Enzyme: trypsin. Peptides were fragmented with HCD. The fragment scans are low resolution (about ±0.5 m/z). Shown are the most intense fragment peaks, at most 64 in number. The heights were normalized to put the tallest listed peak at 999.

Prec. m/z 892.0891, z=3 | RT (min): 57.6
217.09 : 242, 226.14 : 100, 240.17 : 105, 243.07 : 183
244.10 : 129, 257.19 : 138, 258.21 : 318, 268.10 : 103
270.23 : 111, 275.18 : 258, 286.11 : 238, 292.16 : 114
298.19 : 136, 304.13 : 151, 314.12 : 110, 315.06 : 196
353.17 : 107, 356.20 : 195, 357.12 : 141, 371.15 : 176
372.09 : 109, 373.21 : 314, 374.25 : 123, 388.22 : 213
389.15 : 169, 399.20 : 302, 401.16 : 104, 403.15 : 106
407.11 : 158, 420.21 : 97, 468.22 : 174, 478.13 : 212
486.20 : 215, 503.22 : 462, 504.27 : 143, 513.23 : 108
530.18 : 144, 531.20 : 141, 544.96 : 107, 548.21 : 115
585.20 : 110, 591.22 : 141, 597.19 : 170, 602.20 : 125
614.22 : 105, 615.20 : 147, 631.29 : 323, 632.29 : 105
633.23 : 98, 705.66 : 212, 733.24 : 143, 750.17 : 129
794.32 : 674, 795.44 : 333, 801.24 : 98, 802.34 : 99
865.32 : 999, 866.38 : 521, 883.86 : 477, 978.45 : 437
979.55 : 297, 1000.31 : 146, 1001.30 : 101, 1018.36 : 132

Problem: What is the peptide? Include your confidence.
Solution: ESSLSEWQAMFSANQLAYQDIQK, 0.99

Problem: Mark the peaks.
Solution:
865.32	y7+
794.32	y6+
866.38	y7+ isotope
503.22	y4+
978.45	y8+
795.44	y6+ isotope
631.29	y5+
399.20	b4-H2O+
979.55	y8+ isotope
275.18	y2+
217.09	b2+
486.20	b5-H2O+ or y4-NH3+
388.22	y3+
371.15	y3-NH3+
304.13	b3+
615.20	b6-H2O+
1018.36	b9+
614.22	y5-NH3+
632.29	y5+ isotope

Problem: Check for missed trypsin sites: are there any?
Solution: Missed cleavages: none.

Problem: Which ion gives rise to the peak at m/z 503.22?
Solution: m/z 503.22: y4+, the last 4 residues (DIQK), charge 1+.